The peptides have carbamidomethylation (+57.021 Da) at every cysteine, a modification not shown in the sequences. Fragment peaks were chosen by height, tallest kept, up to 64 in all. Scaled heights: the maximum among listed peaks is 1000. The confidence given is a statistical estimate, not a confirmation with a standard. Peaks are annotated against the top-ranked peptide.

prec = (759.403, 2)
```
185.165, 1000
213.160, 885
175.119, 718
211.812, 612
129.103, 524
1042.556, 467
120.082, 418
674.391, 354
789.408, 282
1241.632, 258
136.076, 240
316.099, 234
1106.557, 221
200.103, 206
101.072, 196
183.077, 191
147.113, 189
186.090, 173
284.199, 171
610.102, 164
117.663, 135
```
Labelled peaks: 175.119 [y1 +R], 674.391 [y6], 789.408 [y7 +D], 1106.557 [y10 +GM(ox)L], 213.160 [b2 +VL], 284.199 [b3 +A], 1042.556 [y10-CH4SO], 185.165 [a2], 200.103 [internal AQ], 101.072 [immonium Q]
First choice: VLAQGM(ox)LDTGLLDR
Conf.: 90%
Modified residues: oxidation on M6; Elemental formula: C64H112N18O22S; Monoisotopic mass: 1516.7919 Da; Matched intensity: 59%; Backbone bonds with an ion: 6 of 13; Source protein: Xaa-Pro aminopeptidase (pepQ, Q0KEB5); Position in protein: 330-343; Species: Cupriavidus necator; Precursor neutral mass: 1516.791 Da

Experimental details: The analysed material came from Cupriavidus necator H16. Sample details: strain: Re2058/pCB113 (derived from H16); material: promoter pull-down eluate from crude protein extract; medium: mineral salts medium with canola oil and urea; treatment: promoter DNA pull-down. The peptides result from digestion with trypsin. The mass spectrometer used for acquisition was Q Exactive HF. Charge deconvolution was applied to those fragments whose charge was readable.